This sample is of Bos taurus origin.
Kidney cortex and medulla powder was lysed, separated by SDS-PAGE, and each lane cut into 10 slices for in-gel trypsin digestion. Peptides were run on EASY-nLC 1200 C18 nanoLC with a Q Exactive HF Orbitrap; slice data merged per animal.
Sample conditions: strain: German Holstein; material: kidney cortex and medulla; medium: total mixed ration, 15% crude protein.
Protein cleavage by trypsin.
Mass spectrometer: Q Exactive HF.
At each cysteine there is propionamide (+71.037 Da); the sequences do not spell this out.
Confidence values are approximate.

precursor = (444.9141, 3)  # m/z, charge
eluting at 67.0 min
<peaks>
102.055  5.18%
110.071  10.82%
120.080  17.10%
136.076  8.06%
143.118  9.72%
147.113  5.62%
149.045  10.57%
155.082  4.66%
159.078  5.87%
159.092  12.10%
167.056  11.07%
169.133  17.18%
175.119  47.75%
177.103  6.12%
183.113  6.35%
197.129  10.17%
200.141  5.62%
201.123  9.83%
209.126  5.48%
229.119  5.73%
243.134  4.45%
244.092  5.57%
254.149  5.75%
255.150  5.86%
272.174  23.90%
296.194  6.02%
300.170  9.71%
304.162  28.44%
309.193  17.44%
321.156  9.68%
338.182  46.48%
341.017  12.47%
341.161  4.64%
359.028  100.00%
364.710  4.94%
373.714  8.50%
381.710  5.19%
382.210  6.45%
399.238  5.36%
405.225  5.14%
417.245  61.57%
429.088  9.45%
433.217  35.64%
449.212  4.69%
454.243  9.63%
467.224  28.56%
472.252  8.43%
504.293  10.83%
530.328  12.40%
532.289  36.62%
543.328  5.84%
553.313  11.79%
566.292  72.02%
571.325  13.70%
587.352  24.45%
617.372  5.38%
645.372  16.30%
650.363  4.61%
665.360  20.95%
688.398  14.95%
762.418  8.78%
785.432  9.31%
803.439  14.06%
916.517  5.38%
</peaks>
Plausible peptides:
1) WLVTAPVVEYR, 0.99
Theoretical neutral mass: 1331.7238 Da
Mass error: -2.5 ppm
Intensity explained: 36%
Backbone bonds with an ion: 8 of 10
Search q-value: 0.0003
Order not fixed by the main ion series: W1-L2, T4-A5
Explained peaks: 102.06 imm E, 136.08 imm Y, 159.09 imm W, 175.12 y1+, 272.17 a2+, 296.19 int PVV, 300.17 b2+, 321.16 y2-NH3+, 338.18 y2+, 381.71 y6++, 399.24 b3+, 449.21 y3-H2O+, 467.22 y3+, 543.33 a5+, 553.31 b5-H2O+, 566.29 y4+, 571.33 b5+, 650.36 b6-H2O+, 665.36 y5+, 762.42 y6+